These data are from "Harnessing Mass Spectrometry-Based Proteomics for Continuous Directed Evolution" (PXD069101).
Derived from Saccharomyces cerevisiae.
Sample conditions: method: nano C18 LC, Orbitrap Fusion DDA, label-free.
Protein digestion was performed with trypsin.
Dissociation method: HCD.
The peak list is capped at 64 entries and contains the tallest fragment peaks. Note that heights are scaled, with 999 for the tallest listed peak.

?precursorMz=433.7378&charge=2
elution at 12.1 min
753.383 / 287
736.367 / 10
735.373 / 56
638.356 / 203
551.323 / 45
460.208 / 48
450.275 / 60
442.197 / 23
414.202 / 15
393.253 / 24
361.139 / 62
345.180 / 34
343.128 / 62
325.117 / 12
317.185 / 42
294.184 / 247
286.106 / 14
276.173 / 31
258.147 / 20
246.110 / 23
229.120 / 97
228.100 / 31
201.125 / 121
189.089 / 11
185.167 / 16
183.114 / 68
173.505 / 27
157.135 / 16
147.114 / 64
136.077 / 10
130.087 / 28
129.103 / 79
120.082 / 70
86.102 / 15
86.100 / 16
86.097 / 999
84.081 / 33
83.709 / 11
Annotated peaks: imm K-NH3 at 84.08 | imm L/I at 86.10 | imm F at 120.08 | y1-H2O at 129.10 | y1-NH3 at 130.09 | y1 at 147.11 | ST internal at 189.09 | a2 at 201.13 | STG-H2O internal at 228.10 | b2 at 229.12 | STG internal at 246.11 | TGV internal at 258.15 | y2-H2O at 276.17 | y2 at 294.18 | STGV internal at 345.18 | DSTG internal at 361.14 | y3 at 393.25 | y4 at 450.28 | y5 at 551.32 | y6 at 638.36 | y7-H2O at 735.37 | y7 at 753.38
Best candidate: IDSTGVFK (prob. 0.99)
Theoretical neutral mass: 865.4545 Da | Precursor error: +7.5 ppm | Intensity explained: 87% | Cleavages seen: 7 of 7 | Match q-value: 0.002 | Termini: one end was not made by the enzyme | Residues the ladder does not order: none